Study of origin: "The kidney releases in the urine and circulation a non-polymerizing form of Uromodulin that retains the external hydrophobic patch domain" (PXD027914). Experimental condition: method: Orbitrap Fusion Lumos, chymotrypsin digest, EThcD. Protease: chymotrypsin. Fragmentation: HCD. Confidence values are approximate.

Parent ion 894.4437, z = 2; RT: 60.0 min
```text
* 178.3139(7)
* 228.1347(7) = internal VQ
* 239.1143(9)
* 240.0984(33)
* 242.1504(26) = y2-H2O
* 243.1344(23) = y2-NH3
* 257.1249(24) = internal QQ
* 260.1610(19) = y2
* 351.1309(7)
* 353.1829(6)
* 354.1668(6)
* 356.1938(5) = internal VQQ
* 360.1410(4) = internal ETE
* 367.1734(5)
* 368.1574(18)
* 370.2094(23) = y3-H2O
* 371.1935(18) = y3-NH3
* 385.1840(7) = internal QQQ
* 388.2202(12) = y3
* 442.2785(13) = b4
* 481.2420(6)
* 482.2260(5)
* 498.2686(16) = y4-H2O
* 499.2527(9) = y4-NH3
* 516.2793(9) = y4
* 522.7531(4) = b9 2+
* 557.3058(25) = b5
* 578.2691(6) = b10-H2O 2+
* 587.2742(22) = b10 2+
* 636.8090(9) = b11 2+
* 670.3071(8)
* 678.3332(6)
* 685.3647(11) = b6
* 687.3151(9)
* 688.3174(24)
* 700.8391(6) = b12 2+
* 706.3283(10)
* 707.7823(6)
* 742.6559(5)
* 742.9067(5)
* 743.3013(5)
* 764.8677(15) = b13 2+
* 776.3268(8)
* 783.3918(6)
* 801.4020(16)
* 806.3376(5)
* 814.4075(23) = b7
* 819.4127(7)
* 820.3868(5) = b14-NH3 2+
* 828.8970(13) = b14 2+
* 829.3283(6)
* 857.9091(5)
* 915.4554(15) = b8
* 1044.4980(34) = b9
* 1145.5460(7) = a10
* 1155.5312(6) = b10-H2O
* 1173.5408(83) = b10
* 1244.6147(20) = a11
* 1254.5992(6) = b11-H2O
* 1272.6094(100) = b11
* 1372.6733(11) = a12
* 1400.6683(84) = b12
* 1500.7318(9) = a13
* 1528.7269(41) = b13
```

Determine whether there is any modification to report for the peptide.
No, none to report.

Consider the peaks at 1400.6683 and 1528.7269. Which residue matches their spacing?
The step is 128.0586; glutamine (Q) has residue mass 128.0586 and matches it.

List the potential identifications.
* TRAIDQETEEVQQQL [0.99]

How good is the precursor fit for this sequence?
The calculated m/z is 894.4421, so the error is +1.7 ppm.